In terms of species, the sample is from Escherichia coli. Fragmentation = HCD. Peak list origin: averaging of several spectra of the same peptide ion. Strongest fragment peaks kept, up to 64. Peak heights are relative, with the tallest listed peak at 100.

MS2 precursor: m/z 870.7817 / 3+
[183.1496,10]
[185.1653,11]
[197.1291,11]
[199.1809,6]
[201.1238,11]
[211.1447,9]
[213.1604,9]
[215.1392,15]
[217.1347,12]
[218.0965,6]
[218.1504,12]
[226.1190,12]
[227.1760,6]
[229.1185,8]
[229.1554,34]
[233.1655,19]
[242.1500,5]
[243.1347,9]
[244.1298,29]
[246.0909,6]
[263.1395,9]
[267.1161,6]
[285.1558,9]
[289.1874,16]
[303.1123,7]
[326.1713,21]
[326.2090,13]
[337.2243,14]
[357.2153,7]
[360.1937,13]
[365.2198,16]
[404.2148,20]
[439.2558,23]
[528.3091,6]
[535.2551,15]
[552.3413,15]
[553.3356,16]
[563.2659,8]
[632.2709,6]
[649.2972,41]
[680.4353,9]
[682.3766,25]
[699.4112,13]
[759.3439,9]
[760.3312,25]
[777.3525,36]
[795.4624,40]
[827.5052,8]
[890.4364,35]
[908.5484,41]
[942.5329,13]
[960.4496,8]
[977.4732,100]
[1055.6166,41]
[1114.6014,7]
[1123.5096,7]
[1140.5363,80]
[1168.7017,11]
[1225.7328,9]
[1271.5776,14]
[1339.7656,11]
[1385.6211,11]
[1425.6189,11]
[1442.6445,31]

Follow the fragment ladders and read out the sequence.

The 3+ precursor at m/z 870.7817 corresponds to a neutral mass of 2609.323 Da.

y series read C-terminus first; origin at water plus a proton (19.018):
y2 218.1504: +199.1326 = a gap that fits A + K (order open)
y3 289.1874: +71.0370 = A
y4 404.2148: +115.0274 = D
y5 535.2551: +131.0403 = M
y6 649.2972: +114.0421 = N
y7 777.3525: +128.0553 = Q
y8 890.4364: +113.0839 = L/I
y9 977.4732: +87.0368 = S
y10 1140.5363: +163.0631 = Y
y11 1271.5776: +131.0413 = M
y12 1385.6211: +114.0435 = N
y13 1442.6445: +57.0234 = G
Spacing between the final y ion and MH+: 1167.69 = a stretch that the mass alone does not identify

From a start of one proton (1.007), the b ions read from the N-terminal end:
b2 229.1185: +228.1112 = a gap that fits D + L/I, or E + V, or M + P (order open)
b3 357.2153: +128.0968 = K
b5 553.3356: +196.1203 = a gap that fits P + V (order open)
b6 682.3766: +129.0410 = E
b7 795.4624: +113.0858 = L/I
b8 908.5484: +113.0860 = L/I
b9 1055.6166: +147.0682 = F
b10 1168.7017: +113.0851 = L/I
b12 1339.7656: +171.0639 = a gap that fits G + N (order open)

Partial sequence: <228.1112>K<196.1203>ELLFLGNMYSLQNMDA<199.1326>. I and L are not distinguished.

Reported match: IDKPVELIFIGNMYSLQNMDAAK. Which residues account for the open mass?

- ID: calculated 228.111, observed 228.1112
- PV: calculated 196.121, observed 196.1203
- AK: calculated 199.132, observed 199.1326
Its calculated mass is 2609.323 Da, and the precursor gives 2609.323.

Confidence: high
Peaks accounted for:
218.1504  y2+
289.1874  y3+
404.2148  y4+
535.2551  y5+
649.2972  y6+
777.3525  y7+
890.4364  y8+
977.4732  y9+
1140.5363  y10+
1271.5776  y11+
1385.6211  y12+
1442.6445  y13+
229.1185  b2+
357.2153  b3+
553.3356  b5+
682.3766  b6+
795.4624  b7+
908.5484  b8+
1055.6166  b9+
528.3091  b9++
1168.7017  b10+
1339.7656  b12+
632.2709  y6-NH3+
759.3439  y7-H2O+
760.3312  y7-NH3+
960.4496  y9-NH3+
1123.5096  y10-NH3+
1425.6189  y13-NH3+
201.1238  a2+
197.1291  PV internal
199.1809  LI-CO internal
215.1392  EL-CO internal
218.0965  NM-CO internal
227.1760  LI internal
242.1500  LQ internal
243.1347  EL internal
244.1298  DK internal
246.0909  NM internal
285.1558  IGN internal
303.1123  GNM internal
326.1713  PVE internal
439.2558  PVEL internal
552.3413  PVELI internal
699.4112  PVELIF internal